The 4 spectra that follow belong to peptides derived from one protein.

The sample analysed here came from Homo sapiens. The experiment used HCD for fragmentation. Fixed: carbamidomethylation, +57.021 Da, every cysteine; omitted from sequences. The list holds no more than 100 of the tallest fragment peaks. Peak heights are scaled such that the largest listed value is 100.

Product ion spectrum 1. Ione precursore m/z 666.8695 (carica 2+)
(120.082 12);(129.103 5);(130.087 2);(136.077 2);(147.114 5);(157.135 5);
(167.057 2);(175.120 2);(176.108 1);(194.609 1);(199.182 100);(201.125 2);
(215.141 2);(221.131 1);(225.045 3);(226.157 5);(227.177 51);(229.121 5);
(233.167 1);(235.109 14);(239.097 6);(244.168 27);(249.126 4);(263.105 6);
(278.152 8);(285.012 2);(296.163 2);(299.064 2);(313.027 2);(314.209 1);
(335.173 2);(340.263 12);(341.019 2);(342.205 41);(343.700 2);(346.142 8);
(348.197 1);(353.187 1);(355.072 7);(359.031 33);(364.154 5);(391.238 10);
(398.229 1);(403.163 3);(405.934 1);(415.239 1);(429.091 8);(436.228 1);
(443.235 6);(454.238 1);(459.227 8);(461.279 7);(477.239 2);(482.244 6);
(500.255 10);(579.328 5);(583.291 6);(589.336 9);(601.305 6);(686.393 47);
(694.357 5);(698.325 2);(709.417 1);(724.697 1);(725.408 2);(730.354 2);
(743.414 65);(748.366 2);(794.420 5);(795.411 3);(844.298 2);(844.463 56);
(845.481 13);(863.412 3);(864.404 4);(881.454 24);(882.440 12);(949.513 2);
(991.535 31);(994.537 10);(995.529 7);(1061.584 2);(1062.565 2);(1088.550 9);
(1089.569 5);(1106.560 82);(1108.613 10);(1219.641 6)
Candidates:
- LLDFTGPPTFPK | very strong, 99%
Ion assignments: [(120.082, "immonium F"), (129.103, "y1-H2O"), (130.087, "y1-NH3"), (147.114, "y1"), (199.182, "a2"), (201.125, "internal LD-CO"), (221.131, "internal FT-CO"), (226.157, "y2-H2O"), (227.177, "b2"), (229.121, "internal LD"), (235.109, "internal DF-CO"), (244.168, "y2"), (249.126, "internal FT"), (263.105, "internal DF"), (278.152, "internal PPT-H2O"), (296.163, "internal PPT"), (314.209, "a3"), (342.205, "b3"), (343.700, "y6(2+)"), (346.142, "internal DFT-H2O"), (353.187, "internal TGPP"), (364.154, "internal DFT"), (391.238, "y3"), (443.235, "internal PPTF"), (477.239, "internal LDFT"), (589.336, "y5"), (686.393, "y6"), (725.408, "y7-H2O"), (743.414, "y7"), (844.463, "y8"), (991.535, "y9"), (1088.550, "y10-H2O"), (1089.569, "b10"), (1106.560, "y10"), (1219.641, "y11")]

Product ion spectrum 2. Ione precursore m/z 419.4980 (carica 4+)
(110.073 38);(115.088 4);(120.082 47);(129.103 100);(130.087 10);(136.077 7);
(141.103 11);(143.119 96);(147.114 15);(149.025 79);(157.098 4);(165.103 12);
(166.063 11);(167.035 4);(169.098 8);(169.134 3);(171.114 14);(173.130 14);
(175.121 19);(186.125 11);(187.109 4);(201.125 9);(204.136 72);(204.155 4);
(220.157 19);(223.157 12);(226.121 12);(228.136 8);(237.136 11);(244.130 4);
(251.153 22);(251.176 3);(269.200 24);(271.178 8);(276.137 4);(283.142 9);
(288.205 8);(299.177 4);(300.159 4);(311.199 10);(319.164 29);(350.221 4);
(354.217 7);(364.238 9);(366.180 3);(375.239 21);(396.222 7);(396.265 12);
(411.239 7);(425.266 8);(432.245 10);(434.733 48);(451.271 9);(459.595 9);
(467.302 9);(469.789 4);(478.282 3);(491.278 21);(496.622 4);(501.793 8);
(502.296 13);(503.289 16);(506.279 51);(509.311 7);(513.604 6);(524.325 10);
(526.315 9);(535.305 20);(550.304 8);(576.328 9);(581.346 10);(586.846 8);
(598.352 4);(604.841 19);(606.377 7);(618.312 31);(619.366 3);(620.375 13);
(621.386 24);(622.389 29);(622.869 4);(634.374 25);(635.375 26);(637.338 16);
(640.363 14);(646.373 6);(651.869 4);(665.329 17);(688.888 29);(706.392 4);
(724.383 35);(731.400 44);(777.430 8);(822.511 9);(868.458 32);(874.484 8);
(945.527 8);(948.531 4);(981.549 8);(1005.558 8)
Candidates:
- GLKPAGGLIHLDALDGK | very strong, 99%
Ion assignments: [(110.073, "immonium H"), (129.103, "y1-H2O"), (130.087, "y1-NH3"), (141.103, "b3-H2O(2+)"), (143.119, "a2"), (147.114, "y1"), (169.098, "internal PA"), (171.114, "b2"), (186.125, "y2-H2O"), (187.109, "y2-NH3"), (204.136, "y2"), (223.157, "internal IH-CO"), (226.121, "internal PAG"), (228.136, "internal GGL"), (251.153, "internal IH"), (283.142, "internal PAGG"), (299.177, "internal AGGL"), (300.159, "internal LDA"), (319.164, "y3"), (354.217, "internal KPAG"), (364.238, "internal LIH"), (366.180, "internal HLD"), (396.265, "b4"), (432.245, "y4"), (434.733, "y8(2+)"), (459.595, "y14(3+)"), (467.302, "b5"), (491.278, "y9(2+)"), (502.296, "y15(3+)"), (503.289, "y5"), (509.311, "internal PAGGLI"), (524.325, "b6"), (576.328, "y11(2+)"), (581.346, "b7"), (586.846, "b12(2+)"), (604.841, "y12(2+)"), (618.312, "y6"), (640.363, "y13(2+)"), (688.888, "y14(2+)"), (731.400, "y7"), (868.458, "y8"), (981.549, "y9")]

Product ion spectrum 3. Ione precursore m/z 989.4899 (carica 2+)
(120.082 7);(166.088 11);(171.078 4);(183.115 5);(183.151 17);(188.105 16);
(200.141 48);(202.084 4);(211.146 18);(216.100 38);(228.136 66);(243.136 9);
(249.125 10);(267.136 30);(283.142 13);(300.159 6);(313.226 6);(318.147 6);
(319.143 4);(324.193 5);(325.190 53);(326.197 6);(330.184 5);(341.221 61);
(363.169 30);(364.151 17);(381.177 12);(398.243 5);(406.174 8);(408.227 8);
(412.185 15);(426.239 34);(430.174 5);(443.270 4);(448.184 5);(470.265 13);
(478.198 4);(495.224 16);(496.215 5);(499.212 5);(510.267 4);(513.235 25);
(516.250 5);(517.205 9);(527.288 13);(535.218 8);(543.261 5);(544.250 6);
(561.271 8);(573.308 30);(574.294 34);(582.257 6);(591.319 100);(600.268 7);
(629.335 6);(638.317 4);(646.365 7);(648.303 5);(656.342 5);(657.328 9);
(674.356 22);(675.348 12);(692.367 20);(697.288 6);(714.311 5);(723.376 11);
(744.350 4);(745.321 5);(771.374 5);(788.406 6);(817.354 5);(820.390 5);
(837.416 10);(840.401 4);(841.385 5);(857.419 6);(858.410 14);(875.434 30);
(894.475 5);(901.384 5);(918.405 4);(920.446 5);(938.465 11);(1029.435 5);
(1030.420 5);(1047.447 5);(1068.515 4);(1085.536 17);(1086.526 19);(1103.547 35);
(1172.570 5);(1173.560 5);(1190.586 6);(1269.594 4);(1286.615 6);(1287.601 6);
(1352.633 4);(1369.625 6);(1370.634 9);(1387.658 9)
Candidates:
- NLIEGFNSPGQETPLNTF | very strong, 99%
Ion assignments: [(120.082, "immonium F"), (166.088, "y1"), (183.151, "internal PL-CO"), (188.105, "internal NT-CO"), (200.141, "a2"), (202.084, "internal NS"), (211.146, "internal PL"), (216.100, "internal NT"), (228.136, "b2"), (243.136, "internal IE"), (249.125, "y2-H2O"), (267.136, "y2"), (283.142, "internal PGQ"), (300.159, "internal IEG"), (313.226, "a3"), (319.143, "internal GFN"), (324.193, "b3-NH3"), (325.190, "internal PLN"), (341.221, "b3"), (363.169, "y3-H2O"), (364.151, "y3-NH3"), (381.177, "y3"), (406.174, "internal GFNS"), (412.185, "internal PGQE"), (426.239, "internal TPLN"), (448.184, "internal EGFN"), (470.265, "b4"), (513.235, "internal PGQET"), (527.288, "b5"), (573.308, "y5-H2O"), (574.294, "y5-NH3"), (591.319, "y5"), (646.365, "a6"), (656.342, "b6-H2O"), (657.328, "b6-NH3"), (674.356, "b6"), (692.367, "y6"), (771.374, "b7-NH3"), (788.406, "b7"), (857.419, "b8-H2O"), (858.410, "b8-NH3"), (875.434, "b8"), (1085.536, "y10-H2O"), (1086.526, "y10-NH3"), (1103.547, "y10"), (1172.570, "y11-H2O"), (1173.560, "y11-NH3"), (1190.586, "y11"), (1269.594, "b12-NH3"), (1286.615, "b12"), (1287.601, "y12-NH3"), (1370.634, "b13-NH3"), (1387.658, "b13")]

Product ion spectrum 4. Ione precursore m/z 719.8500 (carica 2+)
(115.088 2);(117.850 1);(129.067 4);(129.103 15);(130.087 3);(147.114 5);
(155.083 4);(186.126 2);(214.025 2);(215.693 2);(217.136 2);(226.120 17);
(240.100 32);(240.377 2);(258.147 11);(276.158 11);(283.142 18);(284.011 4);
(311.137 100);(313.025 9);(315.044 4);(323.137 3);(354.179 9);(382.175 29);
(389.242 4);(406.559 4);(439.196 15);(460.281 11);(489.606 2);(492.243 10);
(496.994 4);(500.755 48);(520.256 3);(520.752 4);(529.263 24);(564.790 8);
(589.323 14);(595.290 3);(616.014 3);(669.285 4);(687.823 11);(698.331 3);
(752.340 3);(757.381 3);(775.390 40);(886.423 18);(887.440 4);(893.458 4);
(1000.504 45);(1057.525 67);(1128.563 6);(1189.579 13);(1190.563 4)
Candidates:
- (pyro)-QQAAGPQGEEALEK | very strong, 99%
Ion assignments: [(129.067, "internal AG"), (129.103, "y1-H2O"), (130.087, "y1-NH3"), (147.114, "y1"), (155.083, "internal GP"), (226.120, "internal PQ"), (240.100, "b2"), (258.147, "y2-H2O"), (276.158, "y2"), (283.142, "a3"), (311.137, "b3"), (354.179, "a4"), (382.175, "b4"), (389.242, "y3"), (439.196, "b5"), (460.281, "y4"), (492.243, "y9-NH3(2+)"), (500.755, "y9(2+)"), (520.256, "y10-H2O(2+)"), (520.752, "y10-NH3(2+)"), (529.263, "y10(2+)"), (564.790, "y11(2+)"), (589.323, "y5"), (757.381, "y7-H2O"), (775.390, "y7"), (886.423, "y8-NH3"), (1000.504, "y9"), (1057.525, "y10"), (1128.563, "y11")]

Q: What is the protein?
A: MAP7 domain-containing protein 2 (MAP7D2, Q96T17).

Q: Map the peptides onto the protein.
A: QQAAGPQGEEALEK (349-362), GLKPAGGLIHLDALDGK (617-633), LLDFTGPPTFPK (689-700), NLIEGFNSPGQETPLNTF (714-731).

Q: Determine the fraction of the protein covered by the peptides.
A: A total of 61 of 732 residues (8%).